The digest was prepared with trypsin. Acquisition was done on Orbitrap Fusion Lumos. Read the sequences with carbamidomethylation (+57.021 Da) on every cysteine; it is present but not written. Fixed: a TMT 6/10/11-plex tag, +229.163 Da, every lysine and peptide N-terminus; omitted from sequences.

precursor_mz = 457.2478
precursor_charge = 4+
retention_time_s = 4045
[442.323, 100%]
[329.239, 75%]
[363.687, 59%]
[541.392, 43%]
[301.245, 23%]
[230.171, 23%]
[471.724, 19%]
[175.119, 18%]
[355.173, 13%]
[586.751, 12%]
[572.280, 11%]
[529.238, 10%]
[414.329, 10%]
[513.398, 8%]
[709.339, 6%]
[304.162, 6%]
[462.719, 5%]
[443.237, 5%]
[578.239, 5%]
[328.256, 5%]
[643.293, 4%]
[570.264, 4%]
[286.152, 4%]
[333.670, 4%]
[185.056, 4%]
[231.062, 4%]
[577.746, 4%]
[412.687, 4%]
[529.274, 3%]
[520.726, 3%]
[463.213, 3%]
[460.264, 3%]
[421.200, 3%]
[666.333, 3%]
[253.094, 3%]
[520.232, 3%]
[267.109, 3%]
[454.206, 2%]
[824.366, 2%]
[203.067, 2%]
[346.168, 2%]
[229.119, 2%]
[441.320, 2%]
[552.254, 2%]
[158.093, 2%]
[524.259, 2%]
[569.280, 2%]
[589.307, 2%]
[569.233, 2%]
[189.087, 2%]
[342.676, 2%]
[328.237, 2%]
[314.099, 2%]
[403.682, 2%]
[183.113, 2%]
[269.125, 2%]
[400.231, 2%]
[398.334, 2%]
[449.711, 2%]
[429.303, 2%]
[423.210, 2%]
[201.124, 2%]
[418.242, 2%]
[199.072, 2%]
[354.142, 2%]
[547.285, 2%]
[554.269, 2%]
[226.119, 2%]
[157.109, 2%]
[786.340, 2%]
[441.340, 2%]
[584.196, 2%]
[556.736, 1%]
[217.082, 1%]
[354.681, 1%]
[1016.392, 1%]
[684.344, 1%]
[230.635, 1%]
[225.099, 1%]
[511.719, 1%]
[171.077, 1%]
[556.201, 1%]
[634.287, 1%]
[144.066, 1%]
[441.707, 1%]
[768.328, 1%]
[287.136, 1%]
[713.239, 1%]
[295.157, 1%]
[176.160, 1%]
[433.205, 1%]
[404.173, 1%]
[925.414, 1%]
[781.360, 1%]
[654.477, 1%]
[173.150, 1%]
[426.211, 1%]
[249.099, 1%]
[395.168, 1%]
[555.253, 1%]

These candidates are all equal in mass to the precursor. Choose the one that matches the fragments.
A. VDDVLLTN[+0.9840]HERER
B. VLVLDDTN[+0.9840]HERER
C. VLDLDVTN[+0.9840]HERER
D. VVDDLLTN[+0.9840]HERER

Select B (VLVLDDTN[+0.9840]HERER). The number of matched b and y ions is 10 for A, 16 for B, 11 for C and 10 for D.

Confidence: 0.99
Peak assignments: 175.12 (y1), 304.16 (y2), 460.26 (y3), 230.64 (y3^2+), 589.31 (y4), 295.16 (y4^2+), 363.69 (y5^2+), 421.20 (y6^2+), 471.72 (y7^2+), 529.24 (y8^2+), 586.75 (y9^2+), 643.29 (y10^2+), 329.24 (b1), 442.32 (b2), 541.39 (b3), 654.48 (b4), 157.11 (y1-H2O), 158.09 (y1-NH3), 286.15 (y2-H2O), 287.14 (y2-NH3), 443.24 (y3-NH3), 572.28 (y4-NH3), 709.34 (y5-NH3), 354.68 (y5-H2O^2+), 355.17 (y5-NH3^2+), 824.37 (y6-NH3), 412.69 (y6-NH3^2+), 925.41 (y7-NH3), 462.72 (y7-H2O^2+), 463.21 (y7-NH3^2+), 520.23 (y8-H2O^2+), 520.73 (y8-NH3^2+), 577.75 (y9-H2O^2+), 578.24 (y9-NH3^2+), 634.29 (y10-H2O^2+), 301.25 (a1), 414.33 (a2), 513.40 (a3), 189.09 (int(DT-CO)), 199.07 (int(DT-H2O)), 201.12 (int(LD-CO)), 203.07 (int(DD-CO)), 217.08 (int(DT)), 225.10 (int(N[+0.9840]H-CO)), 229.12 (int(LD)), 231.06 (int(DD)), 249.10 (int(HE-H2O)), 253.09 (int(N[+0.9840]H)), 267.11 (int(HE)), 354.14 (int(TN[+0.9840]H)), 423.21 (int(HER)), 552.25 (int(HERE)), 230.17 (cleaved tag)